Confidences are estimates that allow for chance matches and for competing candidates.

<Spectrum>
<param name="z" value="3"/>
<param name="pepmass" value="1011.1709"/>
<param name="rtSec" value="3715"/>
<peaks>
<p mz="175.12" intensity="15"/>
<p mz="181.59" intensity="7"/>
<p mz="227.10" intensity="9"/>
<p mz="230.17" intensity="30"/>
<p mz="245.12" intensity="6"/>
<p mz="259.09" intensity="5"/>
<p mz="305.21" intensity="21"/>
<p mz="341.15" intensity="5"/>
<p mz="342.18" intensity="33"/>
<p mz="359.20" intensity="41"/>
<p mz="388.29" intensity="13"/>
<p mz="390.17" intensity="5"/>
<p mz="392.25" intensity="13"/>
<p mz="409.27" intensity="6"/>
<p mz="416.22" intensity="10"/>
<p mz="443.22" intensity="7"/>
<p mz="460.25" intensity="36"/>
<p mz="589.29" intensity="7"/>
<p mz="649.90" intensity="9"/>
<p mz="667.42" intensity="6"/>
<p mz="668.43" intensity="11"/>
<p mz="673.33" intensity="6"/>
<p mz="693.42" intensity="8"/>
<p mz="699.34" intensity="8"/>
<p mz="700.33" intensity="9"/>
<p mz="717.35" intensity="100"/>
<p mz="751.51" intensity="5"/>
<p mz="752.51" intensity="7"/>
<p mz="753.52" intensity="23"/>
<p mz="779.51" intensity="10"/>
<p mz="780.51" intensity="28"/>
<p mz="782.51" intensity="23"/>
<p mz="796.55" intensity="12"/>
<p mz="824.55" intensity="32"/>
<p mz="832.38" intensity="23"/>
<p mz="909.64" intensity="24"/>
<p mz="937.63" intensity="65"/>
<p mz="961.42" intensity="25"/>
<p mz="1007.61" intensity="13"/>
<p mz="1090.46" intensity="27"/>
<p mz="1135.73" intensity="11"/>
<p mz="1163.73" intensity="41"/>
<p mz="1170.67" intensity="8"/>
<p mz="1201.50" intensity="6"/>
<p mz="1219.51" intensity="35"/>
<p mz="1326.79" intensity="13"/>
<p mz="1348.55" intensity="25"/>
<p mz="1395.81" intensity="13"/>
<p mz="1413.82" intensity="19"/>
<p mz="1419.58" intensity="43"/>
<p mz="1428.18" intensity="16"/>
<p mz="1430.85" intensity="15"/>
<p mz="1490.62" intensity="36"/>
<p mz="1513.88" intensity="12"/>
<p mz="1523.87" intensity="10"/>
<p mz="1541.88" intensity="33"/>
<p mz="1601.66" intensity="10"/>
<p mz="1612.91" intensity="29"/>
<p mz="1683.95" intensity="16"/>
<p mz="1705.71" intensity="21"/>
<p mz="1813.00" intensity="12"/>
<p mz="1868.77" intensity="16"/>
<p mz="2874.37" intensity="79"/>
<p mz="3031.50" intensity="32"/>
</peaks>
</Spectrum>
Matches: {"(tmtpro)-SK(tmtpro)LPEYSQAAEEEEDQETPSR": 0.99}
Molecular formula: C116[13C]14H205N29[15N]4O49; Calculated monoisotopic mass: 3030.4915 Da; Matched intensity: 74%; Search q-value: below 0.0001; Protein: MKIAA0670 protein (Acin1, Q80TU6); Residues: 176-196; Protein's organism: Mus musculus; Precursor neutral mass: 3030.491 Da
Peaks accounted for:
175.12  y1
227.10  int. PE
245.12  y2-NH3
259.09  int. EE
305.21  intact tag
342.18  y3-NH3
359.20  y3
390.17  int. PEY
392.25  b1
443.22  y4-NH3
460.25  y4
589.29  y5
699.34  y6-H2O
700.33  y6-NH3
717.35  y6
796.55  a2
824.55  b2
832.38  y7
909.64  a3
937.63  b3
961.42  y8
1090.46  y9
1135.73  a5
1163.73  b5
1201.50  y10-H2O
1219.51  y10
1326.79  b6
1348.55  y11
1395.81  b7-H2O
1413.82  b7
1419.58  y12
1490.62  y13
1513.88  a8
1523.87  b8-H2O
1541.88  b8
1601.66  y14-NH3
1612.91  b9
1683.95  b10
1705.71  y15
1813.00  b11
1868.77  y16
3031.50  prec

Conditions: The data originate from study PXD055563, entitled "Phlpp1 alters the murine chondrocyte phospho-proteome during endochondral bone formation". Species sampled: Mus musculus. Experimental condition: material: chondrocytes; extract: total protein (unenriched); fraction: 09. Digested with trypsin. Mass spectrometer: Orbitrap Fusion Lumos.